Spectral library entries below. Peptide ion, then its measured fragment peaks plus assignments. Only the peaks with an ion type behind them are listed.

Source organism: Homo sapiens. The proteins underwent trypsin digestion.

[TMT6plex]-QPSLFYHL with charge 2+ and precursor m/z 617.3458
mz[110.0715]=100 [immonium H]
mz[120.0808]=12 [immonium F]
mz[136.0756]=22 [immonium Y]
mz[230.1704]=14 [intact tag]
mz[269.1600]=27 [y2]
mz[358.2288]=23 [b1]
mz[655.3976]=12 [b4]
mz[802.4676]=33 [b5]
mz[965.5329]=13 [b6]
Confidence: 0.98

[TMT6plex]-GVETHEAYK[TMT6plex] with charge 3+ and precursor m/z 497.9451
mz[102.0553]=4 [immonium E]
mz[110.0716]=100 [immonium H]
mz[136.0757]=5 [immonium Y]
mz[211.1189]=3 [int. TH-28]
mz[230.1703]=16 [intact tag]
mz[239.1139]=5 [int. TH]
mz[249.0985]=2 [int. HE-18]
mz[267.1088]=3 [int. HE]
mz[287.1918]=5 [b1]
mz[358.2657]=6 [a2]
mz[368.1566]=2 [int. ETH]
mz[368.2040]=2 [b5-18^2+]
mz[376.2761]=22 [y1]
mz[377.2082]=5 [b5^2+]
mz[386.2602]=12 [b2]
mz[441.7299]=4 [b6^2+]
mz[477.2474]=2 [b7^2+]
mz[487.3071]=7 [a3]
mz[515.3033]=38 [b3]
mz[539.3390]=22 [y2]
mz[588.3554]=10 [a4]
mz[598.3403]=14 [b4-18]
mz[610.3770]=29 [y3]
mz[616.3503]=37 [b4]
mz[721.4094]=5 [y4-18]
mz[725.4163]=10 [a5]
mz[739.4189]=16 [y4]
mz[753.4080]=2 [b5]
mz[876.4822]=1 [y5]
mz[882.4481]=1 [b6]
Confidence: 0.99

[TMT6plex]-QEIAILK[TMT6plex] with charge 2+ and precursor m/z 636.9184
mz[230.1703]=100 [intact tag]
mz[330.2352]=11 [a1]
mz[358.2291]=13 [b1]
mz[376.2751]=35 [y1]
mz[487.2711]=36 [b2]
mz[489.3600]=12 [y2]
mz[600.3512]=14 [b3]
mz[671.3917]=27 [b4]
mz[673.4827]=11 [y4]
mz[784.4788]=7 [b5]
Confidence: 0.99

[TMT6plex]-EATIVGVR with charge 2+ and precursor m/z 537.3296
mz[112.0870]=11 [immonium R-17]
mz[157.0969]=6 [int. VG]
mz[157.1086]=5 [y1-18]
mz[158.0926]=42 [y1-17]
mz[175.1189]=100 [y1]
mz[215.1389]=5 [int. TI]
mz[230.1700]=52 [intact tag]
mz[257.1613]=5 [y2-17]
mz[314.1818]=19 [y3-17]
mz[331.2158]=24 [a1]
mz[359.2126]=27 [b1]
mz[402.2594]=3 [a2]
mz[413.2508]=10 [y4-17]
mz[430.2534]=17 [b2]
mz[503.3040]=6 [a3]
mz[513.2886]=12 [b3-18]
mz[531.2980]=78 [b3]
mz[543.3645]=3 [y5]
mz[616.3873]=17 [a4]
mz[626.3724]=13 [b4-18]
mz[644.3810]=76 [b4]
mz[715.4464]=41 [y7]
mz[743.4516]=25 [b5]
mz[800.4714]=58 [b6]
Confidence: 0.99